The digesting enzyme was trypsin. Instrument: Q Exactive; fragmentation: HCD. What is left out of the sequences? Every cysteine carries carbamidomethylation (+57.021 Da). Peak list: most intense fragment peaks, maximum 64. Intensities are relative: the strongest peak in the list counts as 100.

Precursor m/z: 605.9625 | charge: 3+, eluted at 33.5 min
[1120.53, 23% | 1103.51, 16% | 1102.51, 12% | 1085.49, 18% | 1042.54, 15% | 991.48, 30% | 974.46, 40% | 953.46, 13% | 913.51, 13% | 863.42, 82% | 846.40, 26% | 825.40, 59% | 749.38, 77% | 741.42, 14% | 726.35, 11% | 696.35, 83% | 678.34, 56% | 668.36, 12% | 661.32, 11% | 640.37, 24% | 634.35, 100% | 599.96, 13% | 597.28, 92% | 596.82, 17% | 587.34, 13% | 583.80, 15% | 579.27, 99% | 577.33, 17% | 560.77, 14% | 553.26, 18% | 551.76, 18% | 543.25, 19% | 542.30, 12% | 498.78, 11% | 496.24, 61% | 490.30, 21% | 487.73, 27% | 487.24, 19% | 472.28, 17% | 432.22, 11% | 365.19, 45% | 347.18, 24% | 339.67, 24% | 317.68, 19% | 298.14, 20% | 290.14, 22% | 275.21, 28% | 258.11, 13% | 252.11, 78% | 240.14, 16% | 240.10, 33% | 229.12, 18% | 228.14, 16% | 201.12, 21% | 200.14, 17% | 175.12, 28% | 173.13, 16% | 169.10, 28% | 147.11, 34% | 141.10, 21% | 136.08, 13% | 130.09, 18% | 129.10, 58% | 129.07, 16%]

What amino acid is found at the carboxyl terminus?
Lysine, i.e. K.

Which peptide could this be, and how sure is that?
HNLMTVEQNN[Deamidated]GSSQKK (confidence 99%)

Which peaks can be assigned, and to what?
129.10 -> y1-18, 130.09 -> y1-17, 147.11 -> y1, 173.13 -> int. TV-28, 200.14 -> int. NL-28, 201.12 -> int. TV, 228.14 -> int. NL, 229.12 -> int. VE, 240.10 -> int. EQ-18, 252.11 -> b2, 258.11 -> int. EQ, 275.21 -> y2, 290.14 -> b5-18^2+, 317.68 -> y6^2+, 339.67 -> b6-18^2+, 347.18 -> b3-18, 365.19 -> b3, 432.22 -> y8^2+, 487.24 -> y9-18^2+, 487.73 -> y9-17^2+, 490.30 -> y4, 496.24 -> b4, 551.76 -> y10-18^2+, 560.77 -> y10^2+, 577.33 -> y5, 579.27 -> b5-18, 597.28 -> b5, 599.96 -> prec-18^3+, 634.35 -> y6, 668.36 -> a6, 678.34 -> b6-18, 696.35 -> b6, 726.35 -> y13^2+, 749.38 -> y7, 825.40 -> b7, 846.40 -> y8-17, 863.42 -> y8, 953.46 -> b8, 974.46 -> y9-17, 991.48 -> y9, 1102.51 -> y10-18, 1103.51 -> y10-17, 1120.53 -> y10

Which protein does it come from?
Serine/threonine-protein kinase PRP4 homolog (PRP4K, Q13523), residues 611 to 626.